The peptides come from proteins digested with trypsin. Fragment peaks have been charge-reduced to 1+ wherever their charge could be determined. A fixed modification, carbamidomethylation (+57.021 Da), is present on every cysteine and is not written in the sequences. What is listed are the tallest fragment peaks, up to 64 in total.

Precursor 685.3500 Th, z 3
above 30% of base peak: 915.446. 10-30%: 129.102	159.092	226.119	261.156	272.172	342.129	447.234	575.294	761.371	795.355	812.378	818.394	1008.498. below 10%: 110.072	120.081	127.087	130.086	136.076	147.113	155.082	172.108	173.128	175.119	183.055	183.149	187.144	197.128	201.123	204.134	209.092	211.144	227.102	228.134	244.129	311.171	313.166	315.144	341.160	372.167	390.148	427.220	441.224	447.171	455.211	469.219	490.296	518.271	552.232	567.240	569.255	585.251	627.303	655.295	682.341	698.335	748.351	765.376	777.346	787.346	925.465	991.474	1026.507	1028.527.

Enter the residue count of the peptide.
Residue count: 19.

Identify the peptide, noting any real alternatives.
1) DKPEDINLTLPGWGAWGGK (0.99)

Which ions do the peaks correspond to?
127.087 → internal-PG-CO
129.102 → y1-H2O
130.086 → y1-NH3
147.113 → y1
155.082 → internal-PG
159.092 → imm(W)
183.149 → internal-LP-CO
204.134 → y2
211.144 → internal-LP
226.119 → b2-H2O
227.102 → b2-NH3
228.134 → internal-IN
244.129 → b2
261.156 → y3
315.144 → internal-WGA
341.160 → b6-NH3 2+
342.129 → internal-PED
372.167 → internal-GWGA
447.234 → y4
455.211 → internal-PEDI
469.219 → internal-PGWGA
518.271 → y5
567.240 → b5-H2O
569.255 → internal-PEDIN
575.294 → y6
585.251 → b5
655.295 → internal-PGWGAW
682.341 → internal-PEDINL
698.335 → b6
761.371 → y7
795.355 → b7-NH3
812.378 → b7
818.394 → y8
915.446 → y9
925.465 → b8
1008.498 → b9-H2O
1026.507 → b9
1028.527 → y10